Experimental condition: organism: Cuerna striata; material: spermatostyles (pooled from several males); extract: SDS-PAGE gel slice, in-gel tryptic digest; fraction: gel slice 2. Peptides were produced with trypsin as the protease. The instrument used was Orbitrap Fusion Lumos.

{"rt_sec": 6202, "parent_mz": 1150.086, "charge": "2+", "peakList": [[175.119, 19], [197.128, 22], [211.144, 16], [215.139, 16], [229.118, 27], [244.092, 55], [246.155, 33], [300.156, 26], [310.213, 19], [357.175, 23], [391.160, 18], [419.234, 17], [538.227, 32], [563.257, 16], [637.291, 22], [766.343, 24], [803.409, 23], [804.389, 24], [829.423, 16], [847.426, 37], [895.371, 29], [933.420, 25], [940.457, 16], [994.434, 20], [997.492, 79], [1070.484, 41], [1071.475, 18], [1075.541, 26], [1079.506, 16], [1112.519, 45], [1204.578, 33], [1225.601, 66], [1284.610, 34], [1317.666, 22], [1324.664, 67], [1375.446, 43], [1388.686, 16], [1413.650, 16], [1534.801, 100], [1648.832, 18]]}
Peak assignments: 1534.80 (y14), 997.49 (y9), 1324.66 (y12), 1225.60 (y11), 1112.52 (y10), 229.12 (b2), 300.16 (b3), 803.41 (y7), 310.21 (int PIV), 391.16 (int DAFG), 1648.83 (y15), 211.14 (int PI), 940.46 (y8)
Ranked matches: {"LDAFGFNPIVIDGHDVEELAK": "very high, 99%"}
Explained intensity: 43%
Bonds covered: 10 of 20
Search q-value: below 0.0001
Measured neutral mass: 2298.157 Da
Residues the ladder does not order: L1-D2, F4-F6, P8-I9, D15-K21